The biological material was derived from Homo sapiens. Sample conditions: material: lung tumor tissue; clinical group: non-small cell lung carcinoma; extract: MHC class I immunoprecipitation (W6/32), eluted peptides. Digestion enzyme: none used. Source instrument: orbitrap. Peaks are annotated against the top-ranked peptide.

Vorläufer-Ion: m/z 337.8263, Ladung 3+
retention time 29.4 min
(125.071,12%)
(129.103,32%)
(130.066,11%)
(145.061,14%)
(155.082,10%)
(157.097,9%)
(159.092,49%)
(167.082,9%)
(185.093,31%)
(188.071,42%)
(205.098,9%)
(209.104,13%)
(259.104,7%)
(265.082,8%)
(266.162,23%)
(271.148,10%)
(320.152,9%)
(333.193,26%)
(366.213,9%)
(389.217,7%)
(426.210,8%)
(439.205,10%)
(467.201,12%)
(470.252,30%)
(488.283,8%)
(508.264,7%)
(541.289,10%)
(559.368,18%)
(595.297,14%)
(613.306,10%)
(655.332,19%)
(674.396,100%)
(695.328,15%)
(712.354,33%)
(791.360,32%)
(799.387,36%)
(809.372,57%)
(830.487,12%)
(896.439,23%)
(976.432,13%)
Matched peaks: 205.10 is y1, 333.19 is y2, 470.25 is y3, 541.29 is y4, 271.15 is y4²⁺, 655.33 is y5, 712.35 is y6, 799.39 is y7, 896.44 is y8, 695.33 is y6-NH3, 185.09 is a2, 259.10 is int. SGN, 159.09 is immonium W
Peptide call: DPSGNAHKW, probability 0.99
Mods: none
Elemental formula: C44H62N14O14
Error: +0.1 ppm
Bond coverage: 8 of 8
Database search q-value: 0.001
Protein's organism: Homo sapiens
Neutral mass: 1010.457 Da
Order not fixed by the main ion series: none